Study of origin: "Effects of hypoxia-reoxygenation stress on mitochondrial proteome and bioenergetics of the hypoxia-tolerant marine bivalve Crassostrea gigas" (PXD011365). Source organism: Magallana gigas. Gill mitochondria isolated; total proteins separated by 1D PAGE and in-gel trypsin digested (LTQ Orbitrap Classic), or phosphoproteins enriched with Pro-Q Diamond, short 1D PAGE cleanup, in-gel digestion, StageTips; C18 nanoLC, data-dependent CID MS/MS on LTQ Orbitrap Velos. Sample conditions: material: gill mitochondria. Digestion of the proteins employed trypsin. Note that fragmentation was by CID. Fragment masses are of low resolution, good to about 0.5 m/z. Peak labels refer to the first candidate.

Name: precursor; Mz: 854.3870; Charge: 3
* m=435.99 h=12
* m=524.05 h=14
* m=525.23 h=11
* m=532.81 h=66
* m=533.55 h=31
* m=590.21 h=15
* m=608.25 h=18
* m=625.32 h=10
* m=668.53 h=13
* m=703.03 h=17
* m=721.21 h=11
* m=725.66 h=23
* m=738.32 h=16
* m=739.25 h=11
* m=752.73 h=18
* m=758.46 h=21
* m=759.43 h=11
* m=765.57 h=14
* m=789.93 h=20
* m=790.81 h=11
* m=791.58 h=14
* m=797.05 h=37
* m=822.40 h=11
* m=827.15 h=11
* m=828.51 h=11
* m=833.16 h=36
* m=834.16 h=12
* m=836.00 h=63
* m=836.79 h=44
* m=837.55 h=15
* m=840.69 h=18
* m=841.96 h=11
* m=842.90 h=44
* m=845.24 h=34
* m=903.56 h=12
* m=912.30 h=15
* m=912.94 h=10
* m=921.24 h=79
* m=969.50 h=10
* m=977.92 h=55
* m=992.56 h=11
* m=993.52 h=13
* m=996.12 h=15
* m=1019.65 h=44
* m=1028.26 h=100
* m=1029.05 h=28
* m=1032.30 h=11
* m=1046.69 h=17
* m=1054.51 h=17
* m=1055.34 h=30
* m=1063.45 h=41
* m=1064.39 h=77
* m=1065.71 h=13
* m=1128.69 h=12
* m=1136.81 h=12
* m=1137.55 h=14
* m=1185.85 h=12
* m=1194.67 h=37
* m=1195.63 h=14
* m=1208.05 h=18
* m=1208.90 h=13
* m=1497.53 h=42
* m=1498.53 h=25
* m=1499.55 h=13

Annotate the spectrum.
625.32: y5, 738.32: y6 +I, 1064.39: y9 +PND, 532.81: y9²⁺, 668.53: y11²⁺ +RD, 725.66: y12²⁺ +N, 789.93: y13²⁺ +E, 921.24: y15²⁺ +DM(+15.99), 977.92: y16²⁺ +L, 1028.26: y17²⁺ +T, 1063.45: y18²⁺ +A, 1136.81: y19²⁺ +F, 758.46: y19³⁺, 1194.67: y20²⁺ +D, 435.99: b3 +(+42.01)-MDF, 721.21: b6 +ATL, 1497.53: b12, 1208.05: b20²⁺, 590.21: y10²⁺ or b5-H2O, 608.25: b5 or y5-NH3, 1498.53: b12 iso1

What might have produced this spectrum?
(+42.01)-MDFATLDM(+15.99)ENRDPNDINNHLK [secure, 99%]

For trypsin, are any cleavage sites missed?
Cleavage did not occur after R11; the total is 1.

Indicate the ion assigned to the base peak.
The peak at m/z 1028.26 belongs to y17²⁺, i.e. the last 17 residues (TLDMENRDPNDINNHLK), charge 2+.